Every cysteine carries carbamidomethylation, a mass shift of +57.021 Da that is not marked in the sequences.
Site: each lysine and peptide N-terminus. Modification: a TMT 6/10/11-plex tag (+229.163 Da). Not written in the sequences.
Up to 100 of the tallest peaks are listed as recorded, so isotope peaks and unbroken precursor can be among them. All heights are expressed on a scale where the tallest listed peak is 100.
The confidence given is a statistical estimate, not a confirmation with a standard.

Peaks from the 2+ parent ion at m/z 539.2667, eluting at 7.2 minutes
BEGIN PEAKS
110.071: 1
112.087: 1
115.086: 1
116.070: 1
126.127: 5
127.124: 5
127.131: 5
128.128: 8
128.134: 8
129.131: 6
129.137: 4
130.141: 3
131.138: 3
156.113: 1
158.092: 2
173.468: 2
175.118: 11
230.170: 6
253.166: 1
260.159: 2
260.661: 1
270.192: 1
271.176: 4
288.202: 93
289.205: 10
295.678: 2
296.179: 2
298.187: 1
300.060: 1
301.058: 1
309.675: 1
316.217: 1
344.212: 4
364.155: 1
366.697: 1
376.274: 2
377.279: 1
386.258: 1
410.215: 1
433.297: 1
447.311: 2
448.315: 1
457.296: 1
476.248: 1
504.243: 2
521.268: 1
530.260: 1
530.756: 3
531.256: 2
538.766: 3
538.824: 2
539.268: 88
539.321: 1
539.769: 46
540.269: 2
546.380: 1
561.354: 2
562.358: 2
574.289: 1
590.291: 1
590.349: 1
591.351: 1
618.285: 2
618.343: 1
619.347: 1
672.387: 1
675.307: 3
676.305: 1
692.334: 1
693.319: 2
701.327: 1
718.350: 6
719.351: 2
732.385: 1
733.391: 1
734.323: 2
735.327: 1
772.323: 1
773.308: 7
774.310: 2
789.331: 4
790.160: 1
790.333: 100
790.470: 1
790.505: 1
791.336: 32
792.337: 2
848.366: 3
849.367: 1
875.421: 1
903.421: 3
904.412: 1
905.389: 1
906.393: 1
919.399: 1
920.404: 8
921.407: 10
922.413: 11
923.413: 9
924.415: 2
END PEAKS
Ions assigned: 175.118 = y1 | 288.202 = y2 | 574.289 = y5 | 734.323 = y6 | 344.212 = b1 | 504.243 = b2 | 618.285 = b3 | 675.307 = b4 | 790.333 = b5 | 903.421 = b6 | 158.092 = y1-NH3 | 270.192 = y2-H2O | 271.176 = y2-NH3 | 772.323 = b5-H2O | 773.308 = b5-NH3 | 316.217 = a1 | 476.248 = a2 | 590.291 = a3 | 875.421 = a6 | 530.260 = precursor-H2O++ | 530.756 = precursor-NH3++ | 539.268 = precursor++ | 112.087 = Imm-R-NH3 | 230.170 = tag ion | 126.127 = tag reporter | 127.124 = tag reporter | 127.131 = tag reporter | 128.128 = tag reporter | 128.134 = tag reporter | 129.131 = tag reporter | 129.137 = tag reporter | 130.141 = tag reporter | 131.138 = tag reporter | 289.205 = y2 isotope | 531.256 = precursor-NH3++ isotope | 539.769 = precursor++ isotope | 540.269 = precursor++ 2nd isotope | 676.305 = b4 isotope | 735.327 = y6 isotope | 774.310 = b5-NH3 isotope | 791.336 = b5 isotope | 792.337 = b5 2nd isotope
Match: NCNGDIR (very high)
Chemical formula: C39[13C]4H73N14[15N]O15S
Cleavages seen: 6 of 6
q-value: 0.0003
Taxon: Chaetomium thermophilum
Measured neutral mass: 1076.519 Da

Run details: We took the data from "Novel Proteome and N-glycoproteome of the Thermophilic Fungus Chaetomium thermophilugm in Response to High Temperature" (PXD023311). Organism of origin: Thermochaetoides thermophila. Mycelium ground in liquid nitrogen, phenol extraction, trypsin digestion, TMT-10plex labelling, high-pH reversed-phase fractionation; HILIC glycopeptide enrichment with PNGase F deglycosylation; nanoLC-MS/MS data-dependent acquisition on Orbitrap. Sample conditions: strain: CGMCC 3.17990; material: mycelium; medium: CCM medium; time: 3 days growth; temperature: 30, 50 and 55 °C mixed in one TMT set; fraction: 6. The sample was digested using trypsin. Mass spectrometer Q Exactive Plus, fragmentation HCD.